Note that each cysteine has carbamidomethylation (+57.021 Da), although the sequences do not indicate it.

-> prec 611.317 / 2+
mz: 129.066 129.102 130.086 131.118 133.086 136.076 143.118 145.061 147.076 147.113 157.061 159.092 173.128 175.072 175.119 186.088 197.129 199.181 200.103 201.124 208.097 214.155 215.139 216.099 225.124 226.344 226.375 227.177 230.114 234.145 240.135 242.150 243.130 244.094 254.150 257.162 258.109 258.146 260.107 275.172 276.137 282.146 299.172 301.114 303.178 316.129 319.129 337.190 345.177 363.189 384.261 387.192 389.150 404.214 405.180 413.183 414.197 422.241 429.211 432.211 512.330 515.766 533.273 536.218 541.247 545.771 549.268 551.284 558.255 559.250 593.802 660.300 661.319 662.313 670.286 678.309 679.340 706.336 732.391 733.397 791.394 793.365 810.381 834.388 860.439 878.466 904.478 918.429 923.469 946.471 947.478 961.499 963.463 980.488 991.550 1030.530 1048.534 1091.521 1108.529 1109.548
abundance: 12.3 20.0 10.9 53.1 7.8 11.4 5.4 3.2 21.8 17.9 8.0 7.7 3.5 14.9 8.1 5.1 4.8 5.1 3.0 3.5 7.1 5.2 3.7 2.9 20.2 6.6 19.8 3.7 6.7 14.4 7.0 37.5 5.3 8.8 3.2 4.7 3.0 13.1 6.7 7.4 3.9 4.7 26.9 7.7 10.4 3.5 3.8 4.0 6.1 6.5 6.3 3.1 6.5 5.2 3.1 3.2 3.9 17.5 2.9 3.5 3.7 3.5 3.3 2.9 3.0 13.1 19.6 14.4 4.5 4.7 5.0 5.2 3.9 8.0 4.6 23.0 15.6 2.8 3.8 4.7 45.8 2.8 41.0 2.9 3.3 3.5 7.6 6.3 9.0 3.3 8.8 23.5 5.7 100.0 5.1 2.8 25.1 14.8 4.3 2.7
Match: LQGIMQEFQK 0.99
Share of listed intensity explained: 45%
Source protein: A-kinase anchor protein 9 (AKAP9, Q99996)
Measured neutral mass: 1220.619 Da
Order not shown by the fragments: L1-Q2
Annotation:
m/z 980.488: y8
m/z 810.381: y6
m/z 242.150: b2
m/z 299.172: b3
m/z 225.124: b2-NH3
m/z 129.102: y1-H2O
m/z 147.113: y1
m/z 422.241: y3
m/z 679.340: y5
m/z 1091.521: y9-NH3
m/z 551.284: y4
m/z 545.771: y9-H2O++
m/z 258.146: y2-NH3
m/z 130.086: y1-NH3
m/z 923.469: y7
m/z 947.478: b8
m/z 662.313: y5-NH3
m/z 275.172: y2
m/z 260.107: internal MQ
m/z 230.114: internal QE-CO
m/z 389.150: internal MQE
m/z 963.463: y8-NH3
m/z 214.155: a2
m/z 186.088: internal QG
m/z 282.146: b3-NH3
m/z 257.162: y2-H2O
m/z 276.137: internal FQ
m/z 533.273: y4-H2O
m/z 405.180: internal QEF
m/z 258.109: internal QE
m/z 536.218: internal MQEF
m/z 793.365: y6-NH3
Probable second peptide in the scan: SSSGLLEWESK, 2+, precursor 611.80. Ions: b2 175.072, y2 234.145, y3 363.189, b5 432.211, y4 549.268, y5 678.309, y6 791.394, y7 904.478, y8 961.499, y9 1048.534

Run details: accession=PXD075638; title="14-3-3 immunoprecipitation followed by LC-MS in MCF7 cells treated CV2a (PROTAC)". The sample comes from Homo sapiens. The sample: strain: MCF7; material: cells; extract: pan-14-3-3 immunoprecipitation. The digestion used trypsin. Fragmentation was carried out by HCD, with Orbitrap Exploris 480 as the instrument.